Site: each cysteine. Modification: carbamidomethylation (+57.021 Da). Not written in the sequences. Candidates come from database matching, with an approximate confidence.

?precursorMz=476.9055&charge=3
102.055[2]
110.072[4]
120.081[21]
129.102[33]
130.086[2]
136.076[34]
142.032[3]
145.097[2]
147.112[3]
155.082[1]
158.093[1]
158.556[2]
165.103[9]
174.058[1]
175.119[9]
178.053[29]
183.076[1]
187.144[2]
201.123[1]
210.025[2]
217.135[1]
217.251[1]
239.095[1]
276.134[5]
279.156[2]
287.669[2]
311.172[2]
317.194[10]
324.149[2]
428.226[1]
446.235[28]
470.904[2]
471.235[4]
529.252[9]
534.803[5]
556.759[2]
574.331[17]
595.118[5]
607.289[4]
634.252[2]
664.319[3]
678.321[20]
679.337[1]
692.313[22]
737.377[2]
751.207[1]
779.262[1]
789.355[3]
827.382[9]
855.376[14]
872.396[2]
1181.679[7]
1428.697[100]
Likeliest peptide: (-17.03)-QFRNYYKEAAR
P(correct): 99%
Modified residues: cyclisation to pyroglutamate on the N-terminus
Chemical formula: C65H93N19O18
Theoretical neutral mass: 1427.6946 Da
Precursor error: +0.1 ppm
Matched intensity: 65%
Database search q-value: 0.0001
Taxon: Escherichia coli
Observed mass: 1427.695 Da
Order not fixed by the main ion series: Q1-N4
Marked peaks:
prec	1428.70
imm Y	136.08
y4	446.24
b5	692.31
imm F	120.08
y5	574.33
b6	855.38
y3	317.19
a6	827.38
b4	529.25
y1	175.12
prec-NH3^3	471.24
a5	664.32
y5^2	287.67
y5-NH3^2	279.16
b8^2	556.76
prec-H2O^3	470.90
imm E	102.06
y4-H2O	428.23
y1-NH3	158.09

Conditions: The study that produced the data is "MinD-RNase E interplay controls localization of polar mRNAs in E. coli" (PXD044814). Sample: Escherichia coli. The sample: strain: chi1488 (minicell-producing); material: minicells (cell poles); extract: anti-GFP pull-down of MS2-GFP-bound RNA, on-bead tryptic digest. Enzyme used for proteolysis: trypsin. Measurements were performed with Q Exactive Plus as the instrument. Processing: isotope clusters collapsed and converted to charge 1; other peaks left as measured.